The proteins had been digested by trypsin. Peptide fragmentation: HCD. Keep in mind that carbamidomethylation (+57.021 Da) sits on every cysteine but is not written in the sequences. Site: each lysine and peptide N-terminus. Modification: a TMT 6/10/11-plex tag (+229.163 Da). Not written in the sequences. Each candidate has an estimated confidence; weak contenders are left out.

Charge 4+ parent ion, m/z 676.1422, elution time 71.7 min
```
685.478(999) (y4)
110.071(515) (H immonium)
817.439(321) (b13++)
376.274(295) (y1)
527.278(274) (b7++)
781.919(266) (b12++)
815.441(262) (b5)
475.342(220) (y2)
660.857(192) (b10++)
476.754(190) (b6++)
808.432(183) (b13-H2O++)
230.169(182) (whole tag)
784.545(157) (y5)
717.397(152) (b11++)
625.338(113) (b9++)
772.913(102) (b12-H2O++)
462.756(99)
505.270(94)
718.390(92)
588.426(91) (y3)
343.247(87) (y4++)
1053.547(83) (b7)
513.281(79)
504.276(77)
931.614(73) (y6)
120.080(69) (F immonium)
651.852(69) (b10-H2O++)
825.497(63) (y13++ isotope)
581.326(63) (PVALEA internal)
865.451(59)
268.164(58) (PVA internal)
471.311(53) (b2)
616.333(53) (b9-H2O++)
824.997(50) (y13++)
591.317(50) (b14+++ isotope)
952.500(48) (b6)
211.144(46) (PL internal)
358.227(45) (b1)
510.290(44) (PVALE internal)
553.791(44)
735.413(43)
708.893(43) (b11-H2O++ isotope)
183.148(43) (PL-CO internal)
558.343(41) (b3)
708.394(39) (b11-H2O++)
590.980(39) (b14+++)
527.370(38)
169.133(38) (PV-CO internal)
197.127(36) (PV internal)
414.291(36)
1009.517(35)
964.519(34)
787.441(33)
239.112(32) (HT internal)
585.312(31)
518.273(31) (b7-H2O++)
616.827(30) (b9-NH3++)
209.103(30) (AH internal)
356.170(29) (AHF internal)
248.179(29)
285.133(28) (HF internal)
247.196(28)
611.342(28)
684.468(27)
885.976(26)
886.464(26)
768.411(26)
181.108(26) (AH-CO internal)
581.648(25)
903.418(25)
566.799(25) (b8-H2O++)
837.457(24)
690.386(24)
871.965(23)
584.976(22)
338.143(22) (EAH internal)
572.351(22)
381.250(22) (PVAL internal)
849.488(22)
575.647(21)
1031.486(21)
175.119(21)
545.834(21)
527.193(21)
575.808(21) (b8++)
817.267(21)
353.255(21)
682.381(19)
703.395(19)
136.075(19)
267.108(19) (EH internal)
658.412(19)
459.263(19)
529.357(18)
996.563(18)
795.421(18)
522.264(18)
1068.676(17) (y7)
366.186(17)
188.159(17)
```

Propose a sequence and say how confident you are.
QISQEHTPVALEAHFVPLVK, 0.99

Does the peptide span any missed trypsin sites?
Missed sites: 0.

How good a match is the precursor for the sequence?
The m/z should be 676.1415 in theory, so the error is +1.0 ppm.

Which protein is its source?
Serine/threonine-protein phosphatase 2A 65 kDa regulatory subunit A beta isoform (Ppp2r1b, Q7TNP2, Mus musculus), residues 126 to 145.

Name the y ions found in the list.
y1, y2, y3, y4, y5, y6, y7 and y13.